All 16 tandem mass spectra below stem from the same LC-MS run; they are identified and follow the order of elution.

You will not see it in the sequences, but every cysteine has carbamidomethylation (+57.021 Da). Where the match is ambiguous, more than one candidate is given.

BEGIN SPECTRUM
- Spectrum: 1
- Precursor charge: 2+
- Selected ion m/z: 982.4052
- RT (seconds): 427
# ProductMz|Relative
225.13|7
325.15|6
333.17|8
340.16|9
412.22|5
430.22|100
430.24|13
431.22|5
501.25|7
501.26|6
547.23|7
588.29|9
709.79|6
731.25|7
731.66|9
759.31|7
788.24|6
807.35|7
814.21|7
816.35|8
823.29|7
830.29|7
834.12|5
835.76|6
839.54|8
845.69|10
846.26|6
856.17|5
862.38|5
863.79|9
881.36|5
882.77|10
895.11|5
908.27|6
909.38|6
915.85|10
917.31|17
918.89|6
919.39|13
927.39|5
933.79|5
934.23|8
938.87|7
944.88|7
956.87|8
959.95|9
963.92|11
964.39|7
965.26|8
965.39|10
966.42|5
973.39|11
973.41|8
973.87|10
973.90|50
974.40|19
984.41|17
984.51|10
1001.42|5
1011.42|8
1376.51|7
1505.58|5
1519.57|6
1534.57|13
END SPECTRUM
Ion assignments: y3 at 333.17; y4 at 430.22; y5 at 501.25; y6 at 588.29; y14++ at 709.79; y15 at 1505.58; b9 at 974.40; b13 at 1376.51; b15 at 1534.57; y4-H2O at 412.22; b2-H2O at 225.13; precursor-H2O++ at 973.90
Ranking: {"QNSESGEKNEGSESAPEGQ": 0.99}
Mods: none; Formula: C75H118N24O38; Precursor neutral mass: 1962.796 Da; Stretches of unproven order: Q1-E4, G6-N9, E10-E13, E17-Q19

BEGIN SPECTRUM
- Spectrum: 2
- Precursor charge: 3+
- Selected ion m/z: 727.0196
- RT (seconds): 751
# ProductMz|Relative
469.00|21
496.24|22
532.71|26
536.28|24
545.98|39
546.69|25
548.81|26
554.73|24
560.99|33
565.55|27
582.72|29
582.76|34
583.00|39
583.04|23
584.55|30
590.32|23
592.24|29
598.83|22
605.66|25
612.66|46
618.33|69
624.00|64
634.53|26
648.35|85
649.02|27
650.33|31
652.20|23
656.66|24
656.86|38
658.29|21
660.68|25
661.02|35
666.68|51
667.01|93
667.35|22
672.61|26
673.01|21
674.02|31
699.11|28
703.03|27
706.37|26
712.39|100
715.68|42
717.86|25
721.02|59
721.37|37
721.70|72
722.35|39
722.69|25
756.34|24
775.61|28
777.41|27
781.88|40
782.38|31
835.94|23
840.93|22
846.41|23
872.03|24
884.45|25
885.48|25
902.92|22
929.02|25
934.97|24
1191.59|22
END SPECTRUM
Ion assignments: b10++ at 548.81; b11++ at 612.66; b12++ at 648.35; b15++ at 840.93; b17++ at 934.97; b17+++ at 624.00; b18+++ at 667.01; y12++ or b13++ at 712.39; y6 or b7 at 756.34; y7 or b16++ at 884.45; precursor-H2O+++ at 721.02
Ranking: {"AANRNNDALRQAKQESTEY": 0.90}
Mods: none; Formula: C88H143N31O34; Precursor neutral mass: 2178.037 Da; Stretches of unproven order: A1-R10, K13-E15, S16-T17

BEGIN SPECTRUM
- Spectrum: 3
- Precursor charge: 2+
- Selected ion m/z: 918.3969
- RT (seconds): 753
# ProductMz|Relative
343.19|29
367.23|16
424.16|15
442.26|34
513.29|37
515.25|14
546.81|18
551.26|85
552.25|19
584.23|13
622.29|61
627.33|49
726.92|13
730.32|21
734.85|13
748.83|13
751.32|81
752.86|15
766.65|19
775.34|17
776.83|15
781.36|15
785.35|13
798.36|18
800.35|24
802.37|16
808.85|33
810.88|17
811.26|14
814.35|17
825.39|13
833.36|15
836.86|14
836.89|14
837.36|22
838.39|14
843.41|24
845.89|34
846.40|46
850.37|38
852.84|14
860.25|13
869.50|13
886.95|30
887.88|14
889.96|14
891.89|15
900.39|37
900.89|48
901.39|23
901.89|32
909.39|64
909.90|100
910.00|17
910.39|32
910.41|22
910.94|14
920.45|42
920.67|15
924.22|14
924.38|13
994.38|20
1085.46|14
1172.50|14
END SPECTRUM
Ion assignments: y6 at 551.26; y7 at 622.29; y8 at 751.32; y10 at 994.38; b3 at 343.19; b4 at 442.26; b5 at 513.29; b6 at 627.33; b10 at 1085.46; b4-H2O at 424.16; b8-NH3 at 825.39; a8 at 814.35; precursor-H2O++ at 909.39; y6 13C at 552.25
Ranking: {"VQDVANNTNEEAGDGTTT": 0.85}
Mods: none; Formula: C71H114N22O35; Precursor neutral mass: 1834.779 Da; Stretches of unproven order: V1-D3, N7-T8, N9-E10, G13-T18

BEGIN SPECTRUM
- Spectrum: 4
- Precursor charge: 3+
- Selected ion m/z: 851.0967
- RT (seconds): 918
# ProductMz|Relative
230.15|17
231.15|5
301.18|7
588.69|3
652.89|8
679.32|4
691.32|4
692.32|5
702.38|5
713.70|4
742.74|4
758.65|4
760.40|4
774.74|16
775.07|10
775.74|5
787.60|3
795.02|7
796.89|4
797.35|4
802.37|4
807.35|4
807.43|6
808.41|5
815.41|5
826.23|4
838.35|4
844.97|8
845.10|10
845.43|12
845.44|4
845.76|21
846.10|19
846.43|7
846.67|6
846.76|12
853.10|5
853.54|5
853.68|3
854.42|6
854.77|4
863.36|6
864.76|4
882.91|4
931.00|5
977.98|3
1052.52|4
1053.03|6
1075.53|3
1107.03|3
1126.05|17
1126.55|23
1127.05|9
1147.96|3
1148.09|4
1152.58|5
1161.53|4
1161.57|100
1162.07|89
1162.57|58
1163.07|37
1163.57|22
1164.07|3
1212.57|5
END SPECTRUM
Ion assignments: y2 at 230.15; y3 at 301.18; y7 at 691.32; y9 at 863.36; b17++ at 931.00; b20++ at 1052.52; b21++ at 1126.55; b22++ at 1161.57; y16++ or b22+++ at 774.74
Ranking: {"KNVIKEKYGKDATNVGDEGGFAPN": 0.90}
Mods: none; Formula: C111H175N31O38; Precursor neutral mass: 2550.268 Da; Stretches of unproven order: K1-V15, G16-D17, E18-G20, P23-N24

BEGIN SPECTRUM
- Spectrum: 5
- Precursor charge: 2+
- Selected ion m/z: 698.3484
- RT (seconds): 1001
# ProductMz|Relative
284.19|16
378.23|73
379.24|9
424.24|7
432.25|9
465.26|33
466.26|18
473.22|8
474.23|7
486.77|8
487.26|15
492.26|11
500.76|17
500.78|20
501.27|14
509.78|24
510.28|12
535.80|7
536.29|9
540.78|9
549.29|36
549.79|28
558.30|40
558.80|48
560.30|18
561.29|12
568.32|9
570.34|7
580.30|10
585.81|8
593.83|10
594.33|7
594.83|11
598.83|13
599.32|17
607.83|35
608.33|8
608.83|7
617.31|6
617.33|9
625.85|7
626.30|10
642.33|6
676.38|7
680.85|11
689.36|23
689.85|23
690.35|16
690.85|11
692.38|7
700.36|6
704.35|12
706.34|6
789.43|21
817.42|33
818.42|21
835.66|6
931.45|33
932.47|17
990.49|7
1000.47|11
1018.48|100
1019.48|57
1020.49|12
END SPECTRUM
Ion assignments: y3 at 378.23; y4 at 465.26; y6 at 692.38; b4 at 432.25; b5 at 560.30; b6 at 617.33; b7 at 704.35; b8 at 817.42; b9 at 931.45; b10 at 1018.48; b11++ at 558.30; b12++ at 607.83; b6-H2O at 599.32; b10-H2O at 1000.47; a7 at 676.38; a8 at 789.43; a10 at 990.49; precursor-H2O++ at 689.36; y3 13C at 379.24; b9 13C at 932.47; b10 13C at 1019.48
Ranking: {"RSTSQGSINSPVY": 0.99}
Mods: none; Formula: C58H94N18O22; Precursor neutral mass: 1394.682 Da; Stretches of unproven order: R1-S4

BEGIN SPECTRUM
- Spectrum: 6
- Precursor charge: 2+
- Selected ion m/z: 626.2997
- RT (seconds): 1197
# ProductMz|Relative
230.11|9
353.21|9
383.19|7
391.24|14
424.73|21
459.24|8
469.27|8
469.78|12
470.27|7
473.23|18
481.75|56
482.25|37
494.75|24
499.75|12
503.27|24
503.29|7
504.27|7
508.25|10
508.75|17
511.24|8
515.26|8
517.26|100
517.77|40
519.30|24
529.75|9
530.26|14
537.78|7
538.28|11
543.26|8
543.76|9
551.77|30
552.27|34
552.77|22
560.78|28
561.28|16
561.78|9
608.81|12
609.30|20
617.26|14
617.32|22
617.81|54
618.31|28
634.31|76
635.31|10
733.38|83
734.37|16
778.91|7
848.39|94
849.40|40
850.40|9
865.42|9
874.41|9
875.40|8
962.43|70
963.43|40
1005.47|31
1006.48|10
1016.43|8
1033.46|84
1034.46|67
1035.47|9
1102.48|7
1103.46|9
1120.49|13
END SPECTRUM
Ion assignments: y6 at 618.31; y7 at 733.38; b3 at 391.24; b5 at 634.31; b7 at 848.39; b7++ at 424.73; b8 at 962.43; b8++ at 481.75; b9 at 1033.46; b9++ at 517.26; b10 at 1120.49; b10++ at 560.78; b9-NH3 at 1016.43; b10-H2O at 1102.48; b10-NH3 at 1103.46; b4 or y5 at 519.30; b5 13C at 635.31; y7 13C at 734.37; b7 13C at 849.40; b8 13C at 963.43; b9 13C at 1034.46
Ranking: {"SFRQDVDNASL": 0.99}
Mods: none; Formula: C52H82N16O20; Precursor neutral mass: 1250.585 Da; Stretches of unproven order: S1-R3, V6-D7

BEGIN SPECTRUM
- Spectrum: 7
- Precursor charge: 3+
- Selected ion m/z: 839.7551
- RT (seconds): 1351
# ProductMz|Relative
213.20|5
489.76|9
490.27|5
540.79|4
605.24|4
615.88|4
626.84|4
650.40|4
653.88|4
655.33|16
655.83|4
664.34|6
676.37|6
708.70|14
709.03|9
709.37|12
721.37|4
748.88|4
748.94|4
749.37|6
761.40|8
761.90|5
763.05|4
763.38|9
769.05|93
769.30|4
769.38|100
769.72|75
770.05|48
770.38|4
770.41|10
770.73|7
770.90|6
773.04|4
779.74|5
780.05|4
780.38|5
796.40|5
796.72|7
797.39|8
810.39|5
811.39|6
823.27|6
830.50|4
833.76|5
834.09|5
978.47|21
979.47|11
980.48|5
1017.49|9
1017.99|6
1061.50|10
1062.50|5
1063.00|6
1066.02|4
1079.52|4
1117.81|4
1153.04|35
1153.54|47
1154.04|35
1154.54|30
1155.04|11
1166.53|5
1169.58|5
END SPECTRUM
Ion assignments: y6 at 810.39; y8 at 978.47; y8++ at 489.76; y9 at 1079.52; y10 at 1166.53; y18++ at 1017.49; y21++ at 1153.54; y21+++ at 769.38; b2 at 213.20; b8 at 796.40; b12++ at 626.84; b13++ at 676.37; y5-NH3 at 664.34; b7-H2O at 650.40; b15-H2O++ at 761.40; y21-H2O+++ or y21-NH3+++ at 763.38; y9-H2O or y19++ at 1061.50; y8 13C at 979.47
Ranking: {"IVPSSPSKTPEEVSTPAEEEKLY": 0.90}
Mods: none; Formula: C111H177N25O41; Precursor neutral mass: 2516.243 Da; Stretches of unproven order: I1-V2, P3-S5, P6-K8, T9-E12, P16-A17, E18-Y23

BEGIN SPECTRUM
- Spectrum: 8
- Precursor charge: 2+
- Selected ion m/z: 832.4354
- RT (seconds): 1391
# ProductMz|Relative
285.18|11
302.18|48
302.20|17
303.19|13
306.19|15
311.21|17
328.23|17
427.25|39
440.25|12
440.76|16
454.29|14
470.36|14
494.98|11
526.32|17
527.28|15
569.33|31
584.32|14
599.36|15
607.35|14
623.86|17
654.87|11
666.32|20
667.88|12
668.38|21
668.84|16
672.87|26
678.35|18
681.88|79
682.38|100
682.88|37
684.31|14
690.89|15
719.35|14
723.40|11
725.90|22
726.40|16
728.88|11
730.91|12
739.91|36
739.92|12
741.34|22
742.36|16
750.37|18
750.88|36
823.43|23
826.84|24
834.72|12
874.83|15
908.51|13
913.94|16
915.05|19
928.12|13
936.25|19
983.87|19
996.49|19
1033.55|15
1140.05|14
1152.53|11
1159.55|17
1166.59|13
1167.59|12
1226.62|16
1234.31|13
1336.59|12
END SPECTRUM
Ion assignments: y2 at 302.18; y4 at 526.32; y6 at 684.31; y7 at 741.34; y9 at 996.49; y11 at 1166.59; y13++ at 654.87; y15++ at 725.90; b4 at 285.18; b6 at 427.25; b8 at 569.33; b9 at 668.38; b16++ at 681.88; y6-H2O at 666.32; a5 at 328.23; a7 at 470.36; precursor-H2O++ at 823.43; y11 13C at 1167.59
Ranking: {"AAAAAAAAVVRGTGSHPW": 0.99}
Mods: none; Formula: C73H114N24O21; Precursor neutral mass: 1662.856 Da; Stretches of unproven order: V10-R11, T13-G14, S15-H16, P17-W18

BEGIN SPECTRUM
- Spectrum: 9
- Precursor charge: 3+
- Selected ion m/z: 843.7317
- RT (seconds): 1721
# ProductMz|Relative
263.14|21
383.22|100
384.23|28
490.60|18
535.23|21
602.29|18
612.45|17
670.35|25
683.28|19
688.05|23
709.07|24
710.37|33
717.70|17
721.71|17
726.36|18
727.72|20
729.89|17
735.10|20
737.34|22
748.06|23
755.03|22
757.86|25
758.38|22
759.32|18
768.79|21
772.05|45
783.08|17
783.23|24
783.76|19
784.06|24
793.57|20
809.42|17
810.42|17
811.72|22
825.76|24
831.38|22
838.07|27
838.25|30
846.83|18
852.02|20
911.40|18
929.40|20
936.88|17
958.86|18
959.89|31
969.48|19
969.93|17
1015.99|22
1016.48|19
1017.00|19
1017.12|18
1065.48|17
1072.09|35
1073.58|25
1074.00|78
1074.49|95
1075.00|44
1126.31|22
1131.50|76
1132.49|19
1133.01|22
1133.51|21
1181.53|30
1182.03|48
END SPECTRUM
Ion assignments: y4 at 535.23; y19++ at 1074.49; y20++ at 1131.50; y21++ at 1181.53; b4 at 383.22; b14++ at 757.86; precursor-H2O+++ at 838.07; b4 13C at 384.23
Ranking: {"PAVDPLDSTSRIM(+15.99)DPNIVGSEHY": 0.85}
Mods: oxidation on M13; Formula: C108H169N29O39S; Precursor neutral mass: 2528.173 Da; Stretches of unproven order: P1-A2, P5-D14, P15-G19, S20-Y23

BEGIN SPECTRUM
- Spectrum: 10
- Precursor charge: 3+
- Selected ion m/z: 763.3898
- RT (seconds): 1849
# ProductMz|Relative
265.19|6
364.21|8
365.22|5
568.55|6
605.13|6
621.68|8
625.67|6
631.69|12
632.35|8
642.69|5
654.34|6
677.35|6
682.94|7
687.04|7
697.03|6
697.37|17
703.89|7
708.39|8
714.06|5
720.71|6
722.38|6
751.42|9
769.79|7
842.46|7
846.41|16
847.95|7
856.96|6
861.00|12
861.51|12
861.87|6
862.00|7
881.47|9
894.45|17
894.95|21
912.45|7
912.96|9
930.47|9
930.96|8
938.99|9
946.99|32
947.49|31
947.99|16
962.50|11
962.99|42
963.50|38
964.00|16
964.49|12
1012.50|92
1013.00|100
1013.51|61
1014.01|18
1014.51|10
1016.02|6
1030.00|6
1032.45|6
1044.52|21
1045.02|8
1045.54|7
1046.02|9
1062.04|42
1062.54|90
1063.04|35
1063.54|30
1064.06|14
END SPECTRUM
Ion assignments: y2 at 265.19; y6 at 677.35; y16++ at 856.96; y18++ at 962.99; y19++ at 1045.02; b3 at 364.21; b18++ at 946.99; b18+++ at 631.69; b19++ at 1013.00; b20++ at 1062.54; b17-H2O++ at 894.45; b16-NH3++ or b16-H2O++ at 846.41
Ranking: {"SLYPDGSKPVKVPENPPSMVF": 0.90}
Mods: none; Formula: C105H162N24O31S; Precursor neutral mass: 2287.148 Da; Stretches of unproven order: S1-L2, P4-D5, G6-N15, P16-S18

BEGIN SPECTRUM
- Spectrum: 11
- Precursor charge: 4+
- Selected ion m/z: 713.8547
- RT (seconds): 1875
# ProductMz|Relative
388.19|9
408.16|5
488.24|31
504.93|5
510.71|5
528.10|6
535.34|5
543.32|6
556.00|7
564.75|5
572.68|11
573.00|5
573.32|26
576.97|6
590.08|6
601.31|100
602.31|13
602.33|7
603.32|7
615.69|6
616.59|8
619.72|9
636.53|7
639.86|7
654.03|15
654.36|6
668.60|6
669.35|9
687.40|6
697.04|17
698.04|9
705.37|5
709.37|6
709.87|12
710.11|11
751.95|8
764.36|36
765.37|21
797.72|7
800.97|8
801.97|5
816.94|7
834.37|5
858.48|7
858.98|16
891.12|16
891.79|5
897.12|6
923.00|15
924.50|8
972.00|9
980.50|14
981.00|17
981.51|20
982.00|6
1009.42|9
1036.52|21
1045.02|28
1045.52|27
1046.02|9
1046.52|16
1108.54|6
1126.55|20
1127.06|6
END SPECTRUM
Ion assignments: y11++ at 687.40; y13++ at 800.97; y14++ at 858.48; y15++ at 923.00; y16++ at 981.00; y17++ at 1045.02; y18++ at 1126.55; b4 at 488.24; b5 at 601.31; b6 at 764.36; b15++ at 897.12; b5 13C at 602.31; b6 13C at 765.37
Ranking: {"RDDTIYEDEDVKEAIRRLPENLY": 0.90}
Mods: none; Formula: C123H194N34O44; Precursor neutral mass: 2851.390 Da; Stretches of unproven order: R1-T4, V11-K12, E13-I15, R16-Y23

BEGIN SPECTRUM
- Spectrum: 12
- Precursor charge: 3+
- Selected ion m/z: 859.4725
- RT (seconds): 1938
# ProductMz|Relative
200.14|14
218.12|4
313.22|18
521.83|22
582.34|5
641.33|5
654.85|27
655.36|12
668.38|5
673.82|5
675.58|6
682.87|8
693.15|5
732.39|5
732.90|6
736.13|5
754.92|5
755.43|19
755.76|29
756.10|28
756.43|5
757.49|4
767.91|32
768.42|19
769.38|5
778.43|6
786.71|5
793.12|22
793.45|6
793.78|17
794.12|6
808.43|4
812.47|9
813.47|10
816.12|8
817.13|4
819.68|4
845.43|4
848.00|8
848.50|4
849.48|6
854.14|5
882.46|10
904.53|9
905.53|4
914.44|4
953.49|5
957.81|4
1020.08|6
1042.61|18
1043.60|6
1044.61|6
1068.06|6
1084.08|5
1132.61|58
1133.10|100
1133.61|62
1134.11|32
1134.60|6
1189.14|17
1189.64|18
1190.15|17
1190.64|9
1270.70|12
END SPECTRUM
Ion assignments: y10 at 1042.61; y10++ at 521.83; y16++ at 812.47; y17++ at 848.00; y18++ at 904.53; y21++ at 1084.08; y22++ at 1133.10; y23++ at 1189.64; y23+++ at 793.12; b2 at 200.14; b3 at 313.22; b8 at 882.46; b9 at 953.49; b13++ at 682.87; b14++ at 732.39; b15++ at 767.91; y6-NH3 at 641.33; y13-H2O++ at 655.36; y22+++ or y15-NH3++ at 755.76; b24+++ or b16++ at 816.12; y10 13C at 1043.60
Ranking: {"AQLPETEIAPAKDVAPSTVKEVGLL": 0.90}
Mods: none; Formula: C115H194N28O38; Precursor neutral mass: 2575.396 Da; Stretches of unproven order: A1-Q2, E5-E7, P10-D13, P16-L25

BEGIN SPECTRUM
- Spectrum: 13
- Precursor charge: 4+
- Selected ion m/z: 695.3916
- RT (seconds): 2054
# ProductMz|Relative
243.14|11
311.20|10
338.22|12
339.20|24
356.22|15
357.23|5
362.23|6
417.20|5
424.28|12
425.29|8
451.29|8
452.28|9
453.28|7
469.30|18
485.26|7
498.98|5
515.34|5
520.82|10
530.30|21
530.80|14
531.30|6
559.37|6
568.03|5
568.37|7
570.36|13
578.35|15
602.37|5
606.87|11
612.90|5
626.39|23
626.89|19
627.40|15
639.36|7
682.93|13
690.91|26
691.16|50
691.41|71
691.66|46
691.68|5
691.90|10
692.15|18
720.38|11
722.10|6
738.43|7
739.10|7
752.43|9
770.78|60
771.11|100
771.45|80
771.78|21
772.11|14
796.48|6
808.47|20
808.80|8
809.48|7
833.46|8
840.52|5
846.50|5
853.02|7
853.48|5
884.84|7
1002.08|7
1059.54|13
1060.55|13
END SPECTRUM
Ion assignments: y7 at 720.38; y8 at 833.46; y8++ at 417.20; y10 at 1059.54; y24+++ at 771.11; y25+++ at 808.80; b2 at 243.14; b3 at 356.22; b4 at 469.30; b3-H2O at 338.22; b3-NH3 at 339.20; b4-H2O at 451.29; b4-NH3 at 452.28; precursor-H2O++++ at 691.16
Ranking: {"QNIIPASTGAAKAVGKVIPELNGKLTGM": 0.90}
Mods: none; Formula: C122H212N34O37S; Precursor neutral mass: 2777.537 Da; Stretches of unproven order: Q1-N2, P5-I18, P19-E20, N22-M28

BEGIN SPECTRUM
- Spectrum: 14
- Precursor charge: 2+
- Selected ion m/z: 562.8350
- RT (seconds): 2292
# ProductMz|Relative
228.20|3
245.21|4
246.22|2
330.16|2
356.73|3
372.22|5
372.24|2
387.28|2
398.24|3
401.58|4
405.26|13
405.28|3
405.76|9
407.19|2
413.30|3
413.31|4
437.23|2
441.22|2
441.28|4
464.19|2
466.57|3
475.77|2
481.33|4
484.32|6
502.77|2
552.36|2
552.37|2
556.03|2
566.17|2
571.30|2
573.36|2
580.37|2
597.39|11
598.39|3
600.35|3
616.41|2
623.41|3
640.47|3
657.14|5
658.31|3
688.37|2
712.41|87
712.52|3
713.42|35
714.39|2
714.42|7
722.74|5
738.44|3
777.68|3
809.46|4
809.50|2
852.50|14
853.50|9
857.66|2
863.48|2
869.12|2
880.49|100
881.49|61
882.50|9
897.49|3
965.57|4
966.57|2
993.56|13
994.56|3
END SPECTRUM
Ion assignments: y2 at 245.21; y4 at 413.31; b4 at 484.32; b5 at 597.39; b6 at 712.41; b7 at 809.46; b7++ at 405.26; b8 at 880.49; b9 at 993.56; y6-H2O at 623.41; b5-NH3 at 580.37; b8-NH3 at 863.48; a8 at 852.50; a9 at 965.57; b5 13C at 598.39; b8 13C at 881.49; b9 13C at 994.56
Ranking: {"RVDILDPALL": 0.95}
Mods: none; Formula: C51H89N13O15; Precursor neutral mass: 1123.655 Da; Stretches of unproven order: R1-I4

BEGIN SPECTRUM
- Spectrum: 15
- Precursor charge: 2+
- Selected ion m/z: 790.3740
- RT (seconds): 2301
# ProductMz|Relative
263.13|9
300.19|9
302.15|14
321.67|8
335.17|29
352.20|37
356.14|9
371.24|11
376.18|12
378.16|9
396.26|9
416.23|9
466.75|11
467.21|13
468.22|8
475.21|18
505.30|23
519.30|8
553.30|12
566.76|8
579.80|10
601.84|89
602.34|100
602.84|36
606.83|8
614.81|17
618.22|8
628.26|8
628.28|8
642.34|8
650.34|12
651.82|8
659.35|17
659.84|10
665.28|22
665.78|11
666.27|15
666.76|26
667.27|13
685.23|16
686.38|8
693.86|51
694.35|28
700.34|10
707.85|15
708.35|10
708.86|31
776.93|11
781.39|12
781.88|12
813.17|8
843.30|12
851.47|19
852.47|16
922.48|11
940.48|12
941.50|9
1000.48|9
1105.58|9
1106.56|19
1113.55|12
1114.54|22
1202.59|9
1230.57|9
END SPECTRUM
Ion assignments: y2 at 352.20; y3 at 467.21; y10 at 1105.58; y10++ at 553.30; y11 at 1202.59; y11++ at 601.84; b2 at 263.13; b3 at 378.16; b4 at 475.21; b6 at 659.35; b10 at 1000.48; b11 at 1113.55; b6-NH3 at 642.34; precursor-H2O++ at 781.39
Ranking: {"FDDPPSAKAAIDWF": 0.99}
Mods: none; Formula: C75H102N16O22; Precursor neutral mass: 1578.733 Da; Stretches of unproven order: F1-D2, P5-S6, A7-A10, W13-F14

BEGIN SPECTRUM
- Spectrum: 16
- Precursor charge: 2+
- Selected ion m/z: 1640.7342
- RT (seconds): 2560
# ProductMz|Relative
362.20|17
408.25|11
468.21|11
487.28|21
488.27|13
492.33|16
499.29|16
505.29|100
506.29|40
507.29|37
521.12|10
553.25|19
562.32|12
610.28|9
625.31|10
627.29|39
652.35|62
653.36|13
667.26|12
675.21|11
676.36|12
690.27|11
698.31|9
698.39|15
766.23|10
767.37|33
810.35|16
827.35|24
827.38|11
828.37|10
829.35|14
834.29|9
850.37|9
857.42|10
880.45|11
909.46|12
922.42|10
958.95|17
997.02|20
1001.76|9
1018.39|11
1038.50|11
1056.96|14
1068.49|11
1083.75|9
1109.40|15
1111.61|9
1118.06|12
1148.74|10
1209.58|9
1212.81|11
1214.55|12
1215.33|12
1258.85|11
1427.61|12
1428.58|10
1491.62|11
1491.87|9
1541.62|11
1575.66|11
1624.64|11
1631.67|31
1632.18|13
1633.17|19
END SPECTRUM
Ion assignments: y3 at 408.25; y4 at 505.29; y5 at 652.35; y6 at 767.37; y7 at 880.45; y9 at 1038.50; y11 at 1209.58; b6 at 627.29; b7 at 698.39; b8 at 827.35; b10 at 1068.49; b13 at 1427.61; b14 at 1541.62; y4-H2O at 487.28; b6-NH3 at 610.28; b8-NH3 at 810.35; b9-H2O at 922.42; precursor-H2O++ at 1631.67; y4 13C at 506.29; y5 13C at 653.36; b13 13C at 1428.58
Ranking: {"GQNPTEAELQDMINEVDADGNGTIDFPEFL via the M+1 peak": 0.85}
Mods: none; Formula: C140H211N35O54S; Precursor neutral mass: 3279.454 Da (M+1 peak); Stretches of unproven order: G1-E6, L9-Q10, D11-I13, E15-D19, G20-N21, G22-T23, E28-L30

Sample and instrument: Organism: Homo sapiens. The sample: material: neural retina; clinical group: healthy (no visual impairment). Digested with chymotrypsin. Instrument: timsTOF Pro 2. Fragment m/z values are accurate only to about 0.5.